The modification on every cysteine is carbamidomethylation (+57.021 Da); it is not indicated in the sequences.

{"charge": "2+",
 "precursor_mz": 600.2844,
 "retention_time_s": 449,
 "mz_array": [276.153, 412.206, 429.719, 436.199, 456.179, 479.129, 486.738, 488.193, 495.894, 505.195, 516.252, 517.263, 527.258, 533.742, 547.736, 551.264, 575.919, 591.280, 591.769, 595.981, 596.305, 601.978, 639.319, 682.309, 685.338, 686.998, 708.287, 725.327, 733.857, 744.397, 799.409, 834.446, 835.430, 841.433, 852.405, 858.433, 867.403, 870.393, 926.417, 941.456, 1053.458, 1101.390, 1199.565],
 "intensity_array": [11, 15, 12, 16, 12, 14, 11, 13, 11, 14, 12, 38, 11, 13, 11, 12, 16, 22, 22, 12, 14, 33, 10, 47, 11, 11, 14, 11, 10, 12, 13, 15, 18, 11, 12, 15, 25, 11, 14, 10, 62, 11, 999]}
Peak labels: 276.153: y2 +EK, 517.263: y5 +PSG, 744.397: y7 +AR, 858.433: y8 +N, 429.719: y8++, 456.179: b4, 867.403: b8, 1053.458: b10 +GE, 591.280: parent-H2O++, 591.769: parent-NH3++, 1199.565: parent
Top hit: [-17.0265]-QTENARPSGEK (very likely, 90%)
PTMs: cyclisation to pyroglutamate on the N-terminus
Molecular formula: C48H78N16O20
Monoisotopic mass: 1198.5578 Da
Precursor mass error: -3.0 ppm
Intensity explained: 73%
Bonds covered: 6 of 10
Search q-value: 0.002
Residues the ladder does not order: Q1-E3, A5-R6, P7-S8

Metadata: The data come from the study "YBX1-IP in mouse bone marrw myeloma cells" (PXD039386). The origin of the sample is Mus musculus. Cell lysis, YBX1 immunoprecipitation, SDS-PAGE, in-gel reduction (DTT), alkylation (iodoacetamide) and trypsin digestion, peptide extraction with acetonitrile/formic acid; LC-MS/MS on Q Exactive HF. Conditions of this sample: material: bone marrow myeloma cells; treatment: immunoprecipitation with anti-YBX1 antibody; extract: YBX1 immunoprecipitate, in-gel trypsin digest. The proteins underwent trypsin digestion. The spectra come from Q Exactive HF, and fragmentation was by CID.